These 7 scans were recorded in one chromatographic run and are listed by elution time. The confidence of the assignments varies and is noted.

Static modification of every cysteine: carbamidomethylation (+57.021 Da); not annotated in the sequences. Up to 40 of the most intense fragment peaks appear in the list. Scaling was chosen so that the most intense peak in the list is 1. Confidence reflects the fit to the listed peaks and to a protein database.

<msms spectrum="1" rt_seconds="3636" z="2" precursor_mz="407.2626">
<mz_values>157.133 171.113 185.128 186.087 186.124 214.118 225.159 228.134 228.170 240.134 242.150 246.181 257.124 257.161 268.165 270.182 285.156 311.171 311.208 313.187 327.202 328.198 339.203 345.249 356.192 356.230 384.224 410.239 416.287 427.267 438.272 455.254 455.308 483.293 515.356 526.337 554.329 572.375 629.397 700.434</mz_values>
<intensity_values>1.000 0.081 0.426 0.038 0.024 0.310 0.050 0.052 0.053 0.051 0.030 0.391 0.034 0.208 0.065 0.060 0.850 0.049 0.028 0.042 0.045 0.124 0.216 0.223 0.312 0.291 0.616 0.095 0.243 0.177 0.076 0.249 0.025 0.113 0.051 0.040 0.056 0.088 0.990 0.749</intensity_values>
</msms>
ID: LAGGVAVVK (0.99)
Explained peaks: 246.181 y(2) | 345.249 y(3) | 416.287 y(4) | 515.356 y(5) | 572.375 y(6) | 629.397 y(7) | 700.434 y(8) | 185.128 b(2) | 242.150 b(3) | 228.170 y(2)-H2O | 157.133 a(2) | 171.113 internal VA | 186.087 internal AGG | 214.118 internal GGV | 228.134 internal GVA | 270.182 internal VAV | 285.156 internal AGGV | 327.202 internal GVAV

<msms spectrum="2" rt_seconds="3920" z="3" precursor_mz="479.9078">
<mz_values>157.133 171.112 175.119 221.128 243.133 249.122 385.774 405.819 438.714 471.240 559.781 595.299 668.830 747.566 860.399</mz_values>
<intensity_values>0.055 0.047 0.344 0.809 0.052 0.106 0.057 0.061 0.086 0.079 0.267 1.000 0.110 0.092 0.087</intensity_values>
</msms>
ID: TFALERGNATSDR (0.90)
Explained peaks: 175.119 y(1) | 438.714 y(8)²⁺ | 559.781 y(10)²⁺ | 595.299 y(11)²⁺ | 668.830 y(12)²⁺ | 249.122 b(2) | 221.128 a(2) | 243.133 internal LE

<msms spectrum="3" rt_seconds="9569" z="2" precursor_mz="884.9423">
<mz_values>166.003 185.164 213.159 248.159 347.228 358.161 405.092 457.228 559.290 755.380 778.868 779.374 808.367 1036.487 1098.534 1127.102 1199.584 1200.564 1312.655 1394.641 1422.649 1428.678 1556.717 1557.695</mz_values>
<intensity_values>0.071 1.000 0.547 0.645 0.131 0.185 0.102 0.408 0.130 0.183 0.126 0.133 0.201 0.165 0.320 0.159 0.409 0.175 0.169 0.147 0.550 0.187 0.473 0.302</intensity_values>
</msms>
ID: unidentified

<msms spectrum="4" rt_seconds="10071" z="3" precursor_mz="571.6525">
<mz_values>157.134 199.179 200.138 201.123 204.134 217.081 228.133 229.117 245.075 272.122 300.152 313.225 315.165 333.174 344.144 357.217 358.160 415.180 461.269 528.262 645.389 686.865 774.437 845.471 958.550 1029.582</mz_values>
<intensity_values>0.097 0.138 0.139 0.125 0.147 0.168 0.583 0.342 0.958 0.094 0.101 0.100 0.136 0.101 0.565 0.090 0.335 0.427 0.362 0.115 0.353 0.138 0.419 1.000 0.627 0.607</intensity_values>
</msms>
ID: GGIIDEVALAEALKEGK (0.99)
Explained peaks: 204.134 y(2) | 333.174 y(3) | 461.269 y(4) | 645.389 y(6) | 774.437 y(7) | 845.471 y(8) | 958.550 y(9) | 1029.582 y(10) | 686.865 y(13)²⁺ | 228.133 b(3) | 315.165 y(3)-H2O | 200.138 a(3) | 201.123 internal ID-CO | 217.081 internal DE-CO | 229.117 internal ID | 245.075 internal DE | 272.122 internal AEA | 300.152 internal EVA | 344.144 internal DEV | 358.160 internal IDE | 415.180 internal DEVA

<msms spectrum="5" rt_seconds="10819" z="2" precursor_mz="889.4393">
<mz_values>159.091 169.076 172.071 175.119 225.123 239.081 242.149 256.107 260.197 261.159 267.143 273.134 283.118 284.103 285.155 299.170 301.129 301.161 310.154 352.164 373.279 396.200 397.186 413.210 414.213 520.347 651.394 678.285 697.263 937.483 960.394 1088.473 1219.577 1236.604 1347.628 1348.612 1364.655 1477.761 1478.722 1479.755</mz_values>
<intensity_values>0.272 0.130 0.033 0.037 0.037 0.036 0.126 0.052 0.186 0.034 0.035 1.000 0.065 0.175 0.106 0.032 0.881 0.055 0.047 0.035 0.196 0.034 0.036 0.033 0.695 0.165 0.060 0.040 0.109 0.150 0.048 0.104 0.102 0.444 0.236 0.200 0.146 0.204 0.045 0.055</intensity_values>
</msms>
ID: unidentified

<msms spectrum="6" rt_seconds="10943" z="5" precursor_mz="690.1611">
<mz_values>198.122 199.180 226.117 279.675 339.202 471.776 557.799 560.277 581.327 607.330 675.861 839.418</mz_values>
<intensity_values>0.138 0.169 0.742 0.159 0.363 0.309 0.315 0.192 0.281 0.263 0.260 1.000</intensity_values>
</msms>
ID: AAPQLLEPIM[Oxidation]KVDVFTPDDHVGDVIGDLNRR (0.60); anything else (0.40)
Explained peaks: 279.675 y(4)²⁺ | 471.776 y(8)²⁺ | 557.799 y(10)²⁺ | 607.330 y(11)²⁺ | 675.861 y(12)²⁺ | 839.418 y(15)²⁺ | 198.122 internal PQ-CO | 226.117 internal PQ | 339.202 internal PQL | 581.327 internal PQLLE

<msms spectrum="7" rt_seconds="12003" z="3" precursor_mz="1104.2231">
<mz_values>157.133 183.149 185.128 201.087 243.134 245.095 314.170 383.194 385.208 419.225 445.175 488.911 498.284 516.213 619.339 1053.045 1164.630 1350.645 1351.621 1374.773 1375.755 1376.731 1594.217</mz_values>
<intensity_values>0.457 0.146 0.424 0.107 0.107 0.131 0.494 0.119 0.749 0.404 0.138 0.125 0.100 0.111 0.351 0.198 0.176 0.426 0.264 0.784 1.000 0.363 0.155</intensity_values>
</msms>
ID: AIEAIMDGFRVM[Oxidation]PM[Oxidation]AEAAPLGDLFITVTGNK (0.45); AIEAIM[Oxidation]DGFRVMPM[Oxidation]AEAAPLGDLFITVTGNK (0.40)
The fragments leave the site open.
Explained peaks for the first candidate: 419.225 y(4) | 619.339 y(6) | 1164.630 y(11) | 1374.773 y(13) | 185.128 b(2) | 314.170 b(3) | 385.208 b(4) | 498.284 b(5) | 1350.645 b(12) | 157.133 a(2) | 201.087 internal EA | 243.134 internal IE | 245.095 internal M[Oxidation]P | 383.194 internal PLGD | 445.175 internal PM[Oxidation]AE | 516.213 internal PM[Oxidation]AEA

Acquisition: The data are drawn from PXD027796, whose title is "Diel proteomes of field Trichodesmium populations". Sample conditions: organism: Trichodesmium; material: colonies of mixed morphology; setting: open ocean surface, subtropical Atlantic; extract: SDS protein extract, tryptic digest. Cleavage enzyme: trypsin. Acquisition instrument: Q Exactive HF.